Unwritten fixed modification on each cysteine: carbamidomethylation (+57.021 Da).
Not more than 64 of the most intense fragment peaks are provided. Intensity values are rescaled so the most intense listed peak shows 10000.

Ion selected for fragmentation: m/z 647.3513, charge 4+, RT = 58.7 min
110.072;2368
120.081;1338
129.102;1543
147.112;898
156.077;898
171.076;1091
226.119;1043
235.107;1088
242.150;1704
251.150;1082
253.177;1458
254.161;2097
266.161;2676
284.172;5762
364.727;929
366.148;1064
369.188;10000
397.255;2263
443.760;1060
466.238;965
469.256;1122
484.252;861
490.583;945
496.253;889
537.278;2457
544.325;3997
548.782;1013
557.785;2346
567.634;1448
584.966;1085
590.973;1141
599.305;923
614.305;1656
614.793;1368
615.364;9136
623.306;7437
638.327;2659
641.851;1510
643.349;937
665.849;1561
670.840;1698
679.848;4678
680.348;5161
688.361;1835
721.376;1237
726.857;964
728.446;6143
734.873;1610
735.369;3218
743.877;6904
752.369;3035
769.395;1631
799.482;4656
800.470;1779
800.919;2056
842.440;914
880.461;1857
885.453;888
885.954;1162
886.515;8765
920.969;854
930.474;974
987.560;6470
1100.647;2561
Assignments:
y1 +K: 147.112
y2 +H: 284.172
y3 +L: 397.255
y4 +F: 544.325
y5 +A: 615.364
y6 +I: 728.446
y6^2: 364.727
y7 +A: 799.482
y8 +S: 886.515
y8^2: 443.760
y9 +T: 987.560
y10 +L: 1100.647
b2 +RP: 254.161
b3 +D: 369.188
b4 +P: 466.238
b5 +A: 537.278
b6 +T: 638.327
b7 +N: 752.369
b8 +K: 880.461
b9^2 +S: 484.252
b10^2 +F: 557.785
b11^2 +M: 623.306
b12^2 +L: 679.848
b13^2 +Q: 743.877
b13^3: 496.253
b15^3 +LT: 567.634
y1-H2O: 129.102
y2-H2O: 266.161
b10-H2O^2: 548.782
b11-H2O^2: 614.305
b11-NH3^2: 614.793
b12-H2O^2: 670.840
b13-H2O^2: 734.873
b13-NH3^2: 735.369
b16-H2O^2: 885.453
b16-NH3^2: 885.954
b17-H2O^2: 920.969
SF internal: 235.107
LQ internal: 242.150
LH internal: 251.150
SFM internal: 366.148
AFLH internal: 469.256
immonium H: 110.072
immonium F: 120.081
b12^2+i: 680.348
Peptide: RPDPATNKSFMLQLTSAIAFLHK
Conf.: 0.99
Mods: none | Theoretical neutral mass: 2585.3788 Da | Mass error: -1.1 ppm | Share of listed intensity explained: 85% | Bonds covered: 21 of 22 | Protein match: Serine/threonine-protein kinase 35 (STK35, Q8TDR2) | Position in protein: 331-353 | Species: Homo sapiens | Precursor neutral mass: 2585.376 Da | Residues whose order the peaks leave open: R1-P2

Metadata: The sample was taken from Homo sapiens. Digestion enzyme: trypsin. Dissociation method: HCD.